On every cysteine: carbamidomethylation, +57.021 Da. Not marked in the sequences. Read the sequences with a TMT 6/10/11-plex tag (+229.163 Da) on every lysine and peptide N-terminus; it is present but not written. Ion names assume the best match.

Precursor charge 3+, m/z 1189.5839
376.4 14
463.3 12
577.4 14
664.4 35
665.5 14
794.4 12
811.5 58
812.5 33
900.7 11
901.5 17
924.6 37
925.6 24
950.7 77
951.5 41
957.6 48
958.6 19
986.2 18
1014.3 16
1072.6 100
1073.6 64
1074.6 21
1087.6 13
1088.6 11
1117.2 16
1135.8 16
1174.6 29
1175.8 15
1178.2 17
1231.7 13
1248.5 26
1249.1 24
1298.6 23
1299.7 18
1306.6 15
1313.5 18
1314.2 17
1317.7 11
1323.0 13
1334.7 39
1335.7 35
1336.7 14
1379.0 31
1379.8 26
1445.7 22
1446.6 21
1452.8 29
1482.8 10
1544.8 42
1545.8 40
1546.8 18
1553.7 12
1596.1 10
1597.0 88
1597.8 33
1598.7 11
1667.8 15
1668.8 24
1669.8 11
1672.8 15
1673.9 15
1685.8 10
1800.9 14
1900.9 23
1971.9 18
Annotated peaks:
y1: 376.4
y2: 463.3
y3: 577.4
y4: 664.4
y5: 811.5
y6: 924.6
y7: 1087.6
y8: 1174.6
y9: 1334.7
y12: 1667.8
y19++: 1248.5
b6: 957.6
b7: 1072.6
b9: 1298.6
b10: 1445.7
b11: 1544.8
b12: 1672.8
b13: 1800.9
b14++: 950.7
b15++: 986.2
b17++: 1117.2
b21++: 1379.0
b25++: 1596.1
y5-NH3: 794.4
y9-NH3: 1317.7
b19-H2O++: 1231.7
y4 isotope: 665.5
y5 isotope: 812.5
y6 isotope: 925.6
b6 isotope: 958.6
b7 isotope: 1073.6
y7 isotope: 1088.6
y8 isotope: 1175.8
b9 isotope: 1299.7
y9 isotope: 1335.7
b10 isotope: 1446.6
b11 isotope: 1545.8
b12 isotope: 1673.9
Assignment: LQDEELDPEFVQQVADFCSYIFSNSK
Confidence in the match: firm, 99%
Not ruled out: nothing close
Precursor error: -0.8 ppm; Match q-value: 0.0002; Neutral mass: 3565.730 Da

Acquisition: The sample originates from Homo sapiens. For digestion, trypsin was used. Data were collected with CID fragmentation on Orbitrap Fusion Lumos. Fragment tolerance: 0.5 m/z.